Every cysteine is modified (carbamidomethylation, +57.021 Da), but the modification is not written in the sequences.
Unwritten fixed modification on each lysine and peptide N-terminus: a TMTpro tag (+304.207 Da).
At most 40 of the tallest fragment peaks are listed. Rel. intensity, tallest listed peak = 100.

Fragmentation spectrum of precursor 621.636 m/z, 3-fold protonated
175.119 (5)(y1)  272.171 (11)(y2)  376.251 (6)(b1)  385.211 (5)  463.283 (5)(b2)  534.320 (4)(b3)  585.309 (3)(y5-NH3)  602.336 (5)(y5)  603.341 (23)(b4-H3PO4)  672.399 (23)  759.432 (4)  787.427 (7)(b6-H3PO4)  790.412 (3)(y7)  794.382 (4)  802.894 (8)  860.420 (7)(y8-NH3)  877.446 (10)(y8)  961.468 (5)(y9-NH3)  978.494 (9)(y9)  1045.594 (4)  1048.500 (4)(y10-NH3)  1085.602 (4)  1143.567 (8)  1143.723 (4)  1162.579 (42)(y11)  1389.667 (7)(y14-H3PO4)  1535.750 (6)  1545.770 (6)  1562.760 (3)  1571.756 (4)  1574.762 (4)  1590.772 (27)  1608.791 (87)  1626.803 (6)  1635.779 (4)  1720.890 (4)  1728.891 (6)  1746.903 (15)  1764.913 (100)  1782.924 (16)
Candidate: ASAS[+79.9663]PSTSSTSSRPR
Reliability: very strong, 99%
Also possible: none
Modifications: phosphorylation on S4
Formula: C65[13C]7H125N22[15N]2O31P
Matched intensity: 31%
Backbone bonds with an ion: 10 of 14
Organism: Mus musculus
Residues the ladder does not order: P5-S6, S9-T10, S11-R13

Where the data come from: The sample was prepared from Mus musculus. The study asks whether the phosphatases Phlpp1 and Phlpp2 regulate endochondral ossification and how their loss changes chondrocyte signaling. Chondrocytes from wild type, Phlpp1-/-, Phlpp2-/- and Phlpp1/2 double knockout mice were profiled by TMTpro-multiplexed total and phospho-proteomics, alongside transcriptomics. Sample conditions: material: chondrocytes; extract: phosphopeptide enriched (Fe-NTA); fraction: 12. Protease for the digest: trypsin. Mass spectrometer used: Orbitrap Fusion Lumos.